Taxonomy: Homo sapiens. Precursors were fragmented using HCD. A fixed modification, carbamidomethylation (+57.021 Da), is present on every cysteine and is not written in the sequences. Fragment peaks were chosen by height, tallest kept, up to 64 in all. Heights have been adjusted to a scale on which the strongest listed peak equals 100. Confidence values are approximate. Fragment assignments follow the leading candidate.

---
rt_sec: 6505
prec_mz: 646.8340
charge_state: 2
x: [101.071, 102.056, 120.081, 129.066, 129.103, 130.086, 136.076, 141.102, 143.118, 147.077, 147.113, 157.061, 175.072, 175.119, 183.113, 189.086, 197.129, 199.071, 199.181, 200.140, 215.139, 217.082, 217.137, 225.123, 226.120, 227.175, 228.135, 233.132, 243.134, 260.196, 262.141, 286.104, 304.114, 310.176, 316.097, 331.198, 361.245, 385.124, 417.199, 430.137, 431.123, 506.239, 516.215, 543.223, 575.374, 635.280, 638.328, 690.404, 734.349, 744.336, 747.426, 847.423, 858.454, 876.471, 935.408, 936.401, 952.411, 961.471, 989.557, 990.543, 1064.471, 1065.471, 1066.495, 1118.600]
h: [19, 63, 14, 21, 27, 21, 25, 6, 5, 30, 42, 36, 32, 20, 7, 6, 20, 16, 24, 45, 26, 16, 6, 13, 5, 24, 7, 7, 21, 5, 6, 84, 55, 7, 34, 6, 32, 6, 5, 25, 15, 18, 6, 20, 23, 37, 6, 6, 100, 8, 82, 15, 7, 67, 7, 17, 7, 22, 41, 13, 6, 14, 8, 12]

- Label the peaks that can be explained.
  y1 147.113
y2 260.196
y3 361.245
y5 575.374
y6 690.404
y7 747.426
y8 876.471
y9 989.557
y10 1118.600
b2 175.072
b3 304.114
b4 417.199
y1-H2O 129.103
y1-NH3 130.086
y8-H2O 858.454
b2-H2O 157.061
b3-H2O 286.104
a2 147.077
precursor-NH3(2+) 638.328
SE-CO internal 189.086
TI-H2O internal 197.129
SE-H2O internal 199.071
TI internal 215.139
SE internal 217.082
EL-H2O internal 225.123
EL internal 243.134
imm(E) 102.056

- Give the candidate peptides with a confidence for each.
  SSELEGDTITLK
Probability: 0.99

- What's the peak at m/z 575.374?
  It is y5 at m/z 575.374: the last 5 residues (TITLK), charge 1+.